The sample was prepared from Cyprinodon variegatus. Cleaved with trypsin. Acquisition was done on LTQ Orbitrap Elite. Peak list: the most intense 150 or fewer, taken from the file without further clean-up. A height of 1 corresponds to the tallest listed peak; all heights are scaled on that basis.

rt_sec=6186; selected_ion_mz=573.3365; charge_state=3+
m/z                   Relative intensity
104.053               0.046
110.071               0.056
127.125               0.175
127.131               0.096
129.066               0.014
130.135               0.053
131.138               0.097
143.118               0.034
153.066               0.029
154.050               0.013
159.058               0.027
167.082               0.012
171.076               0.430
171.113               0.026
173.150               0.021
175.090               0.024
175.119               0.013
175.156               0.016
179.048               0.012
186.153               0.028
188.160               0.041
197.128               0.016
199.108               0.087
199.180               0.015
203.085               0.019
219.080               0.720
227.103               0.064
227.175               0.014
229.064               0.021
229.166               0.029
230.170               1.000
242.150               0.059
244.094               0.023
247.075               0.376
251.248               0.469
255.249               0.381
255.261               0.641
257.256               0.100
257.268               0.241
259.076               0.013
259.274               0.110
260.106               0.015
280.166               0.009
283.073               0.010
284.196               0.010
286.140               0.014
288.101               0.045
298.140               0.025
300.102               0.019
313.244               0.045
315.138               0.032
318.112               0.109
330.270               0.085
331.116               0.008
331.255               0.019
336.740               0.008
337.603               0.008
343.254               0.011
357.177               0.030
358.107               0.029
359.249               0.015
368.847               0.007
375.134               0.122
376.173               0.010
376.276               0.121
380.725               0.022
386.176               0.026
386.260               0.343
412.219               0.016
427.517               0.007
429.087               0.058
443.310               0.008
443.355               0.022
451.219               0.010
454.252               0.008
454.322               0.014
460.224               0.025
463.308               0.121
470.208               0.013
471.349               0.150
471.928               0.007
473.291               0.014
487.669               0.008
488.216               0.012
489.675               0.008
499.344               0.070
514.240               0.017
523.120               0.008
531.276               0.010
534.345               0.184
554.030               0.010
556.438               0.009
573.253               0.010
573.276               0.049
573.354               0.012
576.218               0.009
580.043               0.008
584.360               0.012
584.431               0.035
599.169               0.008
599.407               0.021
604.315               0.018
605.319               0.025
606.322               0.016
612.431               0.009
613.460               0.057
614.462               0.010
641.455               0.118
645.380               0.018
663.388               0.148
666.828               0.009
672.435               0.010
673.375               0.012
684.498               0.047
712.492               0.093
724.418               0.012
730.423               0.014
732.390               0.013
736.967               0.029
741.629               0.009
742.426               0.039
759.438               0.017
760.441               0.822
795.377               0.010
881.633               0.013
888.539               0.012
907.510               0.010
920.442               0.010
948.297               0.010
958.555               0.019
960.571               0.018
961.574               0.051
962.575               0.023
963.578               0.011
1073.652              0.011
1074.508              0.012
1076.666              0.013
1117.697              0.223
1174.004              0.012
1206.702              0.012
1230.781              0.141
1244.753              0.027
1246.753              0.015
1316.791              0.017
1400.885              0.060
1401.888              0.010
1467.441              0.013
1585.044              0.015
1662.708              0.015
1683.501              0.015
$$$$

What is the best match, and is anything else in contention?
- DMAGLLK(+229.16)PEASK(+229.16)	0.99

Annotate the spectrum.
104.053 -> imm. M | 127.125 -> reporter ion | 127.131 -> reporter ion | 130.135 -> reporter ion | 131.138 -> reporter ion | 219.080 -> a2 | 229.064 -> b2-H2O | 230.170 -> tag ion | 242.150 -> int AGL | 247.075 -> b2 | 260.106 -> int MAG | 284.196 -> int GLL | 298.140 -> int PEA | 300.102 -> b3-H2O | 318.112 -> b3 | 359.249 -> y1-NH3 | 375.134 -> b4 | 376.276 -> y1 | 380.725 -> y5^2 | 460.224 -> a5 | 463.308 -> y2 | 470.208 -> b5-H2O | 488.216 -> b5 | 534.345 -> y3 | 584.360 -> int K(+229.16)PE | 584.431 -> int LLK(+229.16) | 641.455 -> int GLLK(+229.16) | 645.380 -> y4-H2O | 663.388 -> y4 | 672.435 -> y8^2 | 742.426 -> y5-H2O | 760.441 -> y5 | 958.555 -> b7 | 1117.697 -> y6 | 1230.781 -> y7 | 1400.885 -> y9 | 1401.888 -> y9+i

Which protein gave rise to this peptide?
Pyruvate carboxylase (A0A3Q2FYH2), residues 743 to 754; the same sequence is also encoded elsewhere (other genes: 1).

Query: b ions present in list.
b2, b3, b4, b5 and b7.

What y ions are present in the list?
y1, y2, y3, y4, y5, y6, y7, y8 and y9.

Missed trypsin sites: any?
None present.